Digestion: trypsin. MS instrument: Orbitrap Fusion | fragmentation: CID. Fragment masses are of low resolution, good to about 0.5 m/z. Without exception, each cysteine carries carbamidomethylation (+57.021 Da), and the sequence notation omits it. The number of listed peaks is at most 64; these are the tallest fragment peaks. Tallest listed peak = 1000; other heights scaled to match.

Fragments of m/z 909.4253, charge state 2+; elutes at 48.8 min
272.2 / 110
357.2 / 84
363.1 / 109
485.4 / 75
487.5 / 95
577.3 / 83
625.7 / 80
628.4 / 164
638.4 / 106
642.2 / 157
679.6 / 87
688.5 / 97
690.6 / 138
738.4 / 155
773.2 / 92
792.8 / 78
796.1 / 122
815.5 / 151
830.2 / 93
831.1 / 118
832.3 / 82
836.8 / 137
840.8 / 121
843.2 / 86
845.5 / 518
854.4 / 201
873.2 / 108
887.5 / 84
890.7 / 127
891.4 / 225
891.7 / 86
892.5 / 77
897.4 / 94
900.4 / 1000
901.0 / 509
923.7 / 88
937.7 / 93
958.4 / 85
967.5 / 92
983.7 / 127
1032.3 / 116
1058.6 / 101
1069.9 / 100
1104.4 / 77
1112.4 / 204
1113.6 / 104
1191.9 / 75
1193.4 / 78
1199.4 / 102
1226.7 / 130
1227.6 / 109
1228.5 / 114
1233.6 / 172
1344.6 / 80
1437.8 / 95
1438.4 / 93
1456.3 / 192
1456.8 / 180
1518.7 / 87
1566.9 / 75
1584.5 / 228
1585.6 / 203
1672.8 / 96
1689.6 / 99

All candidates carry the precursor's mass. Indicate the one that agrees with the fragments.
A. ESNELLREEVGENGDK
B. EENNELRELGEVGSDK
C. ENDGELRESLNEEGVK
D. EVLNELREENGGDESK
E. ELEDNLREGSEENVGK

D, EVLNELREENGGDESK.

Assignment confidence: 99%
What each peak is:
ion	m/z
y3	363.1
y11	1233.6
b7	854.4
b8	983.7
b9	1112.4
b10	1226.7
b14	1584.5
b14²⁺	792.8
y12-H2O	1344.6
b14-H2O	1566.9
prec-H2O²⁺	900.4
b9+i	1113.6
b10+i	1227.6
b14+i	1585.6